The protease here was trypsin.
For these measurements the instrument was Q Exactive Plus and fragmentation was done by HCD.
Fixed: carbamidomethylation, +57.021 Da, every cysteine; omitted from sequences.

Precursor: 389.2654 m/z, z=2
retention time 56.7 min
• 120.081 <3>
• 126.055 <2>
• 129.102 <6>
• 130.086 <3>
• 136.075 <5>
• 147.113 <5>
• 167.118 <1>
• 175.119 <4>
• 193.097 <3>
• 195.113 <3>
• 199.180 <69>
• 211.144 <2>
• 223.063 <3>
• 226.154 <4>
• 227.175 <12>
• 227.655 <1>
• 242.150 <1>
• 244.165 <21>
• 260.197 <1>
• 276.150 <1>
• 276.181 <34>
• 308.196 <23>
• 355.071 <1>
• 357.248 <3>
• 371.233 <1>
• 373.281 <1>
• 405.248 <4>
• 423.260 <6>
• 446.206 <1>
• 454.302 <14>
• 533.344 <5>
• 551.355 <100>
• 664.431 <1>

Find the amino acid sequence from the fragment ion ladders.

Precursor at m/z 389.2654 and 2+, hence neutral mass 776.516 Da.

Here is the y series, read from the C-terminus and starting from water plus a proton (19.018):
y1 147.113: +128.095 = K
y2 244.165: +97.052 = P
y3 357.248: +113.083 = L/I
y4 454.302: +97.054 = P
y5 551.355: +97.053 = P
From the final y ion to the whole peptide (MH+): 226.17 = tentatively L/I + L/I

Combined: <gap 226.17>PPLPK. These steps give only the mass of each gap. Mass does not tell L from I, so L stands for either.

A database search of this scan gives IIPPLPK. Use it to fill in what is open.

II weighs 226.168, for the gap of 226.17.
Calculated mass 776.516 Da; observed 776.516 Da.

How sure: secure
Assignments: y5+ 551.36, a2+ 199.18, y5++ 276.18, internal-IPP 308.20, y2+ 244.17, y4+ 454.30, b2+ 227.18, y1-H2O+ 129.10, y1+ 147.11, internal-PPLP 405.25, y2-H2O+ 226.15, y3+ 357.25, internal-PP 195.11, y1-NH3+ 130.09, internal-IP 211.14, y4++ 227.66, internal-PP-CO 167.12